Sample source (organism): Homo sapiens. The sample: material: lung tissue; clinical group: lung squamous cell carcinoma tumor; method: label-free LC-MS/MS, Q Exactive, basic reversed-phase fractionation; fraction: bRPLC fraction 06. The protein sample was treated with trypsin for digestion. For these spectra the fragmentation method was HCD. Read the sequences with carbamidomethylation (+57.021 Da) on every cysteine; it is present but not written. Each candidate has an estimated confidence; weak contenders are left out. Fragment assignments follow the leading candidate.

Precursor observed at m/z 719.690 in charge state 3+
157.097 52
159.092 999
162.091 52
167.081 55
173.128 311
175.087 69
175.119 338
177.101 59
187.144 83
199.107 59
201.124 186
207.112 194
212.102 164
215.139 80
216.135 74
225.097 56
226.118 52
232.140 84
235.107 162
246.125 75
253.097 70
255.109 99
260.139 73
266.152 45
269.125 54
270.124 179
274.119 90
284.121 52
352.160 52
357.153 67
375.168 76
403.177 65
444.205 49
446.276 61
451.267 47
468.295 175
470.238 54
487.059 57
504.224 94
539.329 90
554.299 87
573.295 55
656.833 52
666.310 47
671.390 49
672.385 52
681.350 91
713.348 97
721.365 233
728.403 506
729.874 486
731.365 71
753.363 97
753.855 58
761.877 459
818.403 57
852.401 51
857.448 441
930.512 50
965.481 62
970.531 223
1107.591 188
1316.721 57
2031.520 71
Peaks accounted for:
175.119: y_1 +R
232.140: y_2 +G
446.276: y_4 +TL
671.390: y_6 +PQ
728.403: y_7 +G
857.448: y_8 +E
970.531: y_9 +L
1107.591: y_10 +H
554.299: y_10^2+
713.348: y_13^2+ +NGM[Oxidation]
761.877: y_14^2+ +P
235.107: b_2 +FS
681.350: y_13-CH4SO^2+
729.874: y_14-CH4SO^2+
753.363: y_14-NH3^2+
403.177: b_3-H2O
504.224: b_4-H2O
207.112: a_2
187.144: TL-CO internal
212.102: PN internal
215.139: TL internal
226.118: PQ internal
246.125: SW-CO internal
269.125: PNG internal
274.119: SW internal
375.168: SWT internal
159.092: immonium W
Top candidate: FSWTLPNGM[Oxidation]HLEGPQTLGR, 99%
Chemical formula: C96H145N27O28S; Backbone bonds with an ion: 11 of 18; Measured neutral mass: 2156.048 Da